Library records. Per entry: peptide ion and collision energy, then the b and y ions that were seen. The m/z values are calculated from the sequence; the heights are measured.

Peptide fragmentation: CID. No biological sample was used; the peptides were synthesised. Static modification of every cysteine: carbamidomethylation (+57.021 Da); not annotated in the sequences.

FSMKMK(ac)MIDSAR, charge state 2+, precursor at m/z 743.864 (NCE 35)
```
[235.11,1] "b2"
[246.16,2] "y2"
[333.19,30] "y3"
[346.67,3] "y6^2+"
[366.15,2] "b3"
[431.73,2] "y7^2+"
[448.22,21] "y4"
[494.24,7] "b4"
[497.25,3] "y8^2+"
[561.30,52] "y5"
[577.77,1] "b9^2+"
[621.29,3] "b10^2+"
[625.28,17] "b5"
[626.81,36] "y10^2+"
[656.81,3] "b11^2+"
[670.33,23] "y11^2+"
[692.34,44] "y6"
[795.39,19] "b6"
[862.45,65] "y7"
[926.43,14] "b7"
[993.49,100] "y8"
[1039.51,21] "b8"
[1121.58,18] "y9"
[1154.54,31] "b9"
[1241.57,3] "b10"
[1252.62,5] "y10"
[1312.61,5] "b11"
[1339.65,4] "y11"
```

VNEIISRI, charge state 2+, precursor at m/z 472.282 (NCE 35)
```
[214.12,26] "b2"
[244.66,1] "y4^2+"
[288.20,9] "y2"
[343.16,35] "b3"
[365.73,2] "y6^2+"
[375.24,43] "y3"
[406.73,73] "b7^2+"
[422.75,5] "y7^2+"
[456.25,38] "b4"
[488.32,100] "y4"
[569.33,17] "b5"
[601.40,45] "y5"
[656.36,3] "b6"
[730.45,50] "y6"
[812.46,21] "b7"
[844.49,4] "y7"
```

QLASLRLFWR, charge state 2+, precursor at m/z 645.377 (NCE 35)
```
[242.15,17] "b2"
[313.19,17] "b3"
[361.20,17] "y2"
[489.29,17] "y7^2+"
[508.27,42] "y3"
[524.81,17] "y8^2+"
[581.35,17] "y9^2+"
[621.35,75] "y4"
[669.40,17] "b6"
[782.49,8] "b7"
[929.56,25] "b8"
[1048.61,100] "y8"
[1115.64,75] "b9"
```

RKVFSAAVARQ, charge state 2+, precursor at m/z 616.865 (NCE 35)
```
[285.20,3] "b2"
[380.73,5] "b7^2+"
[384.27,5] "b3"
[430.26,5] "b8^2+"
[473.28,3] "y4"
[531.34,5] "b4"
[538.81,10] "y10^2+"
[543.83,100] "b10^2+"
[544.32,97] "y5"
[689.41,8] "b6"
[702.39,10] "y7"
[760.45,15] "b7"
[849.46,21] "y8"
[859.51,28] "b8"
[930.55,26] "b9"
[948.53,36] "y9"
[1076.62,36] "y10"
[1086.65,5] "b10"
```

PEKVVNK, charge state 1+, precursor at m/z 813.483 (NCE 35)
```
[261.16,4] "y2"
[355.20,58] "b3"
[360.22,16] "y3"
[454.27,77] "b4"
[459.29,26] "y4"
[553.33,100] "b5"
[587.39,40] "y5"
[667.38,62] "b6"
[716.43,2] "y6"
```

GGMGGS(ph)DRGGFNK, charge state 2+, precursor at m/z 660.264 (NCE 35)
```
[246.09,4] "b3"
[261.16,6] "y2"
[303.11,5] "b4"
[360.13,8] "b5"
[397.20,1] "y7^2+"
[399.63,1] "b8^2+"
[408.22,7] "y3"
[428.14,5] "b9^2+"
[456.66,6] "b10^2+"
[465.25,7] "y4"
[480.70,12] "y8^2+"
[509.21,2] "y9^2+"
[522.27,29] "y5"
[527.13,5] "b6"
[530.19,8] "b11^2+"
[537.72,44] "y10^2+"
[587.21,12] "b12^2+"
[603.24,86] "y11^2+"
[631.75,20] "y12^2+"
[642.16,100] "b7"
[678.37,42] "y6"
[793.40,31] "y7"
[798.26,15] "b8"
[855.28,4] "b9"
[912.30,4] "b10"
[960.39,6] "y8"
[1017.41,6] "y9"
[1059.37,10] "b11"
[1074.44,7] "y10"
[1173.41,20] "b12"
```